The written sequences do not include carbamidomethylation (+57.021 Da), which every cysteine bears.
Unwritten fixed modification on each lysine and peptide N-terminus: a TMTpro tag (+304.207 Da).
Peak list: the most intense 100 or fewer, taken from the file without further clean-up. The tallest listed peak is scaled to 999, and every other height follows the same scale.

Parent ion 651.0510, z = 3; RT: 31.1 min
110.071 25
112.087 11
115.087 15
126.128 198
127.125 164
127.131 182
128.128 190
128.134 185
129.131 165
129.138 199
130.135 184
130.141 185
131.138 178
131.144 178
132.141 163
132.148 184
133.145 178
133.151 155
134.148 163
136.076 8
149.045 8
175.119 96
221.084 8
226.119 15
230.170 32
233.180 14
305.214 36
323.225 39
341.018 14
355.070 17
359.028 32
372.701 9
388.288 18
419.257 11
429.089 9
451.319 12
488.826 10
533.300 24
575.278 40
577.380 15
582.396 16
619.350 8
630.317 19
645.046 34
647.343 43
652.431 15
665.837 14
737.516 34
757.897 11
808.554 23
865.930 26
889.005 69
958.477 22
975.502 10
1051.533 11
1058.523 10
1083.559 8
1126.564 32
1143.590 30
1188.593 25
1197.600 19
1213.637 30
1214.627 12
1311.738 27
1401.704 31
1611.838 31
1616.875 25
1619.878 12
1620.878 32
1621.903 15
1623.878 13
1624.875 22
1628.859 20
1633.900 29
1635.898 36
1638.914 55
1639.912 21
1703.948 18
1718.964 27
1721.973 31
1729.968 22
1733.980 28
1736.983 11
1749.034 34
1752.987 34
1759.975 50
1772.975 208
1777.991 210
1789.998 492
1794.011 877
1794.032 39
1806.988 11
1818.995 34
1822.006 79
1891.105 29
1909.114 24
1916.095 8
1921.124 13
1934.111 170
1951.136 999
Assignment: KAPAPFRPSSER (prob. 90%)
Monoisotopic mass: 1950.1296 Da | Mass error: +0.8 ppm | Explained intensity: 55% | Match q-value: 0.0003 | From protein: Tankyrase 1 binding protein 1 (Tnks1bp1, D3ZF26) | Protein's organism: Rattus norvegicus
Assignments: 1951.136 parent, 129.138 reporter ion, 126.128 reporter ion, 128.128 reporter ion, 128.134 reporter ion, 130.141 reporter ion, 132.148 reporter ion, 130.135 reporter ion, 127.131 reporter ion, 131.138 reporter ion, 131.144 reporter ion, 133.145 reporter ion, 129.131 reporter ion, 127.125 reporter ion, 134.148 reporter ion, 132.141 reporter ion, 133.151 reporter ion, 175.119 y1, 575.278 y5, 305.214 cleaved tag, 645.046 parent-H2O^3+, 737.516 b1, 1126.564 y10-NH3, 1143.590 y10, 808.554 b2, 958.477 y8-NH3, 1197.600 y11-NH3, 112.087 immonium R-NH3, 488.826 b4^2+, 975.502 y8

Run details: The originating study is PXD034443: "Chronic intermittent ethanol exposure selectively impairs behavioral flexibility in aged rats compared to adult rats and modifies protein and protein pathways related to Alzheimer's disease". Derived from Rattus norvegicus. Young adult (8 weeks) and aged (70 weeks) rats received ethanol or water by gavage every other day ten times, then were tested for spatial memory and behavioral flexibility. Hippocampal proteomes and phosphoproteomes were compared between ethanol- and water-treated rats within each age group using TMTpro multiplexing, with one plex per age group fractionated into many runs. The sample: material: hippocampus; time: young adult (8 weeks old at start); tmt mix: ethanol gavage and water gavage rats; fraction: 16. For digestion, trypsin was used. Instrument = Q Exactive HF.